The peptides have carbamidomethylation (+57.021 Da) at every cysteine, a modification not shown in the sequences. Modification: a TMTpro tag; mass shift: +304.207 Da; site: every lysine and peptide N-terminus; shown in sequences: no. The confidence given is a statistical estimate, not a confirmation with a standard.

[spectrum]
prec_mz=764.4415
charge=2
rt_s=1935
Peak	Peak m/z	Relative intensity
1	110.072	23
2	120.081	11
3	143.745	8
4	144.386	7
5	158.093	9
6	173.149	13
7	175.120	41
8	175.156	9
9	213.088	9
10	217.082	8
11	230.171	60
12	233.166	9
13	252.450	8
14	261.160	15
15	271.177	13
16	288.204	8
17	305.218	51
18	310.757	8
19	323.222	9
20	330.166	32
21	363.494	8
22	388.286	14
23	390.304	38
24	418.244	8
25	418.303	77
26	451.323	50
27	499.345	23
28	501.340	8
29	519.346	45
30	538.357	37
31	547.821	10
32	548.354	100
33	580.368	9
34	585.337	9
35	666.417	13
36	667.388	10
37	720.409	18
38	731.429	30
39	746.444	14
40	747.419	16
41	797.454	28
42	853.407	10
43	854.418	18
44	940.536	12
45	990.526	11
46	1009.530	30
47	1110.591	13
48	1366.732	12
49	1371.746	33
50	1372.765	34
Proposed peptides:
#1 LTPDMQSK (confident)
Mods: only the fixed ones | Elemental formula: C54[13C]14H116N12[15N]4O20S | Calculated mass: 1526.8624 Da | Explained intensity: 40% | Cleavages seen: 6 of 7 | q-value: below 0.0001 | Protein match: VIP36-like protein (Lman2l, P59481) | Residues: 86-93 | Observed mass: 1526.868 Da | Residues whose order the peaks leave open: P3-D4
Ions assigned: 451.323 = y1 | 538.357 = y2 | 666.417 = y3 | 797.454 = y4 | 1009.530 = y6 | 1110.591 = y7 | 418.303 = b1 | 519.346 = b2 | 731.429 = b4 | 990.526 = b6 | 501.340 = b2-18 | 390.304 = a1 | 305.218 = tag ion

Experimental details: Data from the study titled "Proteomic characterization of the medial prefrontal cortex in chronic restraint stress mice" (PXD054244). Origin (species): Mus musculus. Experimental condition: material: medial prefrontal cortex. Proteolysis was carried out with trypsin. MS/MS acquired on Orbitrap Fusion Lumos.